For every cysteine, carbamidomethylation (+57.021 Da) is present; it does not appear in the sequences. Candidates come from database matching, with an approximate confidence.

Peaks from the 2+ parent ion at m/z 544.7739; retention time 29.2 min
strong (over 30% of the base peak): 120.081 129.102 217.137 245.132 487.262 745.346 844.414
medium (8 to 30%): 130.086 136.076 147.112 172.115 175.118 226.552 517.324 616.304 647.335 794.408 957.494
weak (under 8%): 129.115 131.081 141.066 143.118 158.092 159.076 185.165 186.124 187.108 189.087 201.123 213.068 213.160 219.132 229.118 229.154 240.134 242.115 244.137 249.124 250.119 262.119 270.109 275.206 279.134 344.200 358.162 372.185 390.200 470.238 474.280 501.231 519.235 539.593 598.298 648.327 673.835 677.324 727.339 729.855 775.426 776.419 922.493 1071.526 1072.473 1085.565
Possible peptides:
#1 MIVEEPSQR 99%
Mods: none
Precursor mass error: +0.0 ppm
Intensity explained: 55%
Species: Fervidobacterium pennivorans
Measured neutral mass: 1087.533 Da
Peak annotations: [(129.115, "R immonium"), (158.092, "y_1-NH3"), (175.118, "y_1"), (185.165, "int IV-CO"), (201.123, "int VE-CO"), (213.160, "int IV"), (217.137, "a_2"), (229.118, "int VE"), (244.137, "y_4²⁺"), (245.132, "b_2"), (344.200, "b_3"), (358.162, "int VEE"), (470.238, "y_4-NH3"), (487.262, "y_4"), (598.298, "y_5-H2O"), (616.304, "y_5"), (727.339, "y_6-H2O"), (745.346, "y_6"), (844.414, "y_7"), (957.494, "y_8")]
Probably mixed in: GTEFNYFKENEKK [z=3] - y_1 147.112, b_2 159.076, y_2 275.206, y_5 647.335, y_6 775.426, y_7 922.493, y_8 1085.565

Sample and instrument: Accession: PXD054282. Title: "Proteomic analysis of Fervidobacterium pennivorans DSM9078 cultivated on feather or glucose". Sample from Fervidobacterium pennivorans DSM 9078. The sample: strain: DSM 9078; genome: CP003260. The proteins had been digested by trypsin. Which instrument? Orbitrap Exploris 480.